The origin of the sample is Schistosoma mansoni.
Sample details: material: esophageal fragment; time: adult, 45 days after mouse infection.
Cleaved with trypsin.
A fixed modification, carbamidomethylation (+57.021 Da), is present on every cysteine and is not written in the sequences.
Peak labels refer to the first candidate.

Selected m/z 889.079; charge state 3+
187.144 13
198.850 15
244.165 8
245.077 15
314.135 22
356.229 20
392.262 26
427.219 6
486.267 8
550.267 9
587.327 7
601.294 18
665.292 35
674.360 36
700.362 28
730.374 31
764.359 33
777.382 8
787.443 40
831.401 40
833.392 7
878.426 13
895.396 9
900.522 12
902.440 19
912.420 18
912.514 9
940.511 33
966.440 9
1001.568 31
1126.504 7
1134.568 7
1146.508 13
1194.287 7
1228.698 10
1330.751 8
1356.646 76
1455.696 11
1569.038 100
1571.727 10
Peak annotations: y4 (550.267), y5 +D (665.292), y6 +V (764.359), y7 +M (895.396), y8 +A (966.440), b6 (730.374), b8 +PI (940.511), b11 +WDD (1356.646), y4-CH4SO (486.267), y5-CH4SO (601.294), y6-CH4SO (700.362), y7-CH4SO (831.401), y8-CH4SO (902.440), y10-CH4SO (1146.508), b3-H2O (314.135), b4-H2O (427.219), a8 (912.514)
Best hit: [+42.0106]-TSTIERPIWDDVDEAMVDEVM[+15.9949]R (prob. 0.90)
Modifications: acetylation on the N-terminus and oxidation on M21; Formula: C112H177N29O42S2; Share of listed intensity explained: 48%; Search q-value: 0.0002; Residues whose order the peaks leave open: T1-R6, P7-I8, W9-D11, V12-E14, E19-R22